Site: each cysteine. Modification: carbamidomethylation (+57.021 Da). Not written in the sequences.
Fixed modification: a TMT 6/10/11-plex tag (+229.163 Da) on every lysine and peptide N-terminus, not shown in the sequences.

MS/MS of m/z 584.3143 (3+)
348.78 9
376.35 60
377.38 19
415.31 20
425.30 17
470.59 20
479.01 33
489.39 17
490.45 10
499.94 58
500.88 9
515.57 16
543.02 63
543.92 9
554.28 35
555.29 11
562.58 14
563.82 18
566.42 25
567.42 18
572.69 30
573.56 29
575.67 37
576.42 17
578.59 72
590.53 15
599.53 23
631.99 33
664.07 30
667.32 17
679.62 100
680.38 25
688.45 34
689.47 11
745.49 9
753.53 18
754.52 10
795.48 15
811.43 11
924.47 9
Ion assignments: y3 +YSR 425.30 | y4 +E 554.28 | y5 +L 667.32 | y6 +Q 795.48 | y7 +E 924.47 | b6++ 479.01 | b7++ +Q 543.02 | b9++ +LE 664.07 | b10++ +Y 745.49 | b8-H2O++ 590.53 | b8++ or a3 599.53 | precursor-H2O+++ 578.59 | y4 isotope 555.29
Best candidate: HIFSLEQLEYSR, probability 99%
Modifications: only the fixed ones
Chemical formula: C77[13C]4H124N19[15N]O23
Monoisotopic mass: 1749.9253 Da
Error: -2.4 ppm
Share of listed intensity explained: 34%
Backbone bonds with an ion: 6 of 11
Taxon: Homo sapiens
Residues the ladder does not order: H1-L5, S11-R12

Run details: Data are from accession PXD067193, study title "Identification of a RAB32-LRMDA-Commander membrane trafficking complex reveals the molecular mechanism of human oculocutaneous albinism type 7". Organism: Homo sapiens. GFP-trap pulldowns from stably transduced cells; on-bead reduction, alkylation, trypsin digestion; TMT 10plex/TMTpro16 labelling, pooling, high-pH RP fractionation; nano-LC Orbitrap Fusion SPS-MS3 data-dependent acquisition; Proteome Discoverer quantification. Sample conditions: material: GFP-trap pulldown from cultured cells; treatment: GFP-trap pull-down; method: TMT 10plex, high-pH fractionated, SPS-MS3, Proteome Discoverer result file. Proteins were proteolysed with trypsin. The fragmentation method was CID. Fragments were measured at unit resolution, so match them within 0.5 m/z.